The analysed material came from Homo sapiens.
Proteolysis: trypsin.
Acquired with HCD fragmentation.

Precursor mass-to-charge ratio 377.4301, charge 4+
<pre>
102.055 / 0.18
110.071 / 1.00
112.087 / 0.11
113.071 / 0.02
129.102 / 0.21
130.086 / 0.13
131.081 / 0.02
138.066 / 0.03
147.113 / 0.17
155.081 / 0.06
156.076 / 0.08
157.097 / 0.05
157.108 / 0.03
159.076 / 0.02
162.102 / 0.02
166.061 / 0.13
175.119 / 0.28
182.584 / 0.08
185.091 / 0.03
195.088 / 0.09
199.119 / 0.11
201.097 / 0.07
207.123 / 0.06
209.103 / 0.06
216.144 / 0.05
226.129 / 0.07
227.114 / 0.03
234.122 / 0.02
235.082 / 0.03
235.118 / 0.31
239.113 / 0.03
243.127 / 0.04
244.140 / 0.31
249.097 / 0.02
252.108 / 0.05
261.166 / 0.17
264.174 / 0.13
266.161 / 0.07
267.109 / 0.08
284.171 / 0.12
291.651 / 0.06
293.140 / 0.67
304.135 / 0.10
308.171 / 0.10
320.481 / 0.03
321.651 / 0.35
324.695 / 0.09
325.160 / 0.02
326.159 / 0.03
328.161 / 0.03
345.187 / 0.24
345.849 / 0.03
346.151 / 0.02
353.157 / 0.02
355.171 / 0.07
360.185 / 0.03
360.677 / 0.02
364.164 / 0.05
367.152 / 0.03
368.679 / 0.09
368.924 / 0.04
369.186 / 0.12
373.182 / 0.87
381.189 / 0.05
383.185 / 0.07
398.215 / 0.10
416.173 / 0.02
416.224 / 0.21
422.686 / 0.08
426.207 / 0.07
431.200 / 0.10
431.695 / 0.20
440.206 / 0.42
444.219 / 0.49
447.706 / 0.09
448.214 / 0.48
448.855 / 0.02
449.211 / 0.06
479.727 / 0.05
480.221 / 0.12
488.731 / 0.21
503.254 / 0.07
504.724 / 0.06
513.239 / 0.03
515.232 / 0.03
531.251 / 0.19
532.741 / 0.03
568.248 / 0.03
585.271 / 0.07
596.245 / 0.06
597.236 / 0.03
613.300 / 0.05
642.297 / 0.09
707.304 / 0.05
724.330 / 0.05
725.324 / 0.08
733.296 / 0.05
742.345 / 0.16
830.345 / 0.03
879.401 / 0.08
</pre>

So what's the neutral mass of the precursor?
1505.691 Da, the result of (m/z minus 1.00728) times 4.

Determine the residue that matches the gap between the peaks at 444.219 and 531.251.
Delta = 87.032; match: serine (S) (residue mass 87.032).

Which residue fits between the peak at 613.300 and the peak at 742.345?
Gap: 129.045 | Match: glutamate (E) | Residue mass: 129.043

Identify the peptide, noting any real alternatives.
RSEASPHENTNHK (99%)

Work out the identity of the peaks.
147.113 is y1+, 284.171 is y2+, 398.215 is y3+, 613.300 is y5+, 742.345 is y6+, 879.401 is y7+, 440.206 is y7++, 488.731 is y8++, 326.159 is y8+++, 355.171 is y9+++, 244.140 is b2+, 373.182 is b3+, 444.219 is b4+, 531.251 is b5+, 383.185 is b7++, 447.706 is b8++, 504.724 is b9++, 129.102 is y1-H2O+, 130.086 is y1-NH3+, 266.161 is y2-H2O+, 381.189 is y3-NH3+, 724.330 is y6-H2O+, 725.324 is y6-NH3+, 431.200 is y7-H2O++, 431.695 is y7-NH3++, 479.727 is y8-H2O++, 480.221 is y8-NH3++, 226.129 is b2-H2O+, 227.114 is b2-NH3+, 426.207 is b4-H2O+, 513.239 is b5-H2O+, 216.144 is a2+, 345.187 is a3+, 416.224 is a4+, 503.254 is a5+, 131.081 is AS-CO internal, 157.097 is SP-CO internal, 159.076 is AS internal, 185.091 is SP internal, 207.123 is PH-CO internal, 235.118 is PH internal, 239.113 is HE-CO internal, 249.097 is HE-H2O internal, 252.108 is NH internal, 267.109 is HE internal, 346.151 is PHE-H2O internal, 353.157 is TNH internal, 364.164 is PHE internal, 102.055 is imm E, 110.071 is imm H, 112.087 is imm R-NH3